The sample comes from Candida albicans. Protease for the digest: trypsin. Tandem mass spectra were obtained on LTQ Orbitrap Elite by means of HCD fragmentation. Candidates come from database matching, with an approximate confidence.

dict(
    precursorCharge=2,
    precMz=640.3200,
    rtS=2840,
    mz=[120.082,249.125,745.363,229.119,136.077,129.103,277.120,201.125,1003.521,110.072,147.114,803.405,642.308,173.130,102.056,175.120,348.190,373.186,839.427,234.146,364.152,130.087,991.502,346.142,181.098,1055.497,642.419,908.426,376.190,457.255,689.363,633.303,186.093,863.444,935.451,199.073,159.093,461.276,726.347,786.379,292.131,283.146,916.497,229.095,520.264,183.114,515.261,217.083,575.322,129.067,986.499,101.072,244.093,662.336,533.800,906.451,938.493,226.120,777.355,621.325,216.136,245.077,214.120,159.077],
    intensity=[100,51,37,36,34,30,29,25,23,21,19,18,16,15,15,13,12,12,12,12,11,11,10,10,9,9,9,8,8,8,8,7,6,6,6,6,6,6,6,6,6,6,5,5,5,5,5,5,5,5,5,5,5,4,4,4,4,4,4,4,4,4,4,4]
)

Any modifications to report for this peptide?
No, there is none to report.

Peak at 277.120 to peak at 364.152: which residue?
The peaks are 87.032 apart, matching serine (S) with residue mass 87.032.

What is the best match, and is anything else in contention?
FESLNNNLNSK
Chance of being right: 99%

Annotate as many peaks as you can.
102.06  imm(E)
120.08  imm(F)
129.10  y1-H2O
130.09  y1-NH3
147.11  y1
173.13  internal SL-CO
183.11  internal SL-H2O
199.07  internal ES-H2O
201.13  internal SL
216.14  y2-H2O
217.08  internal ES
229.10  internal NN
234.15  y2
249.13  a2
277.12  b2
346.14  b3-H2O
348.19  y3
364.15  b3
461.28  y4
575.32  y5
689.36  y6
786.38  y7-NH3
803.41  y7
916.50  y8
986.50  y9-NH3
1003.52  y9

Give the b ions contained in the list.
b2 and b3.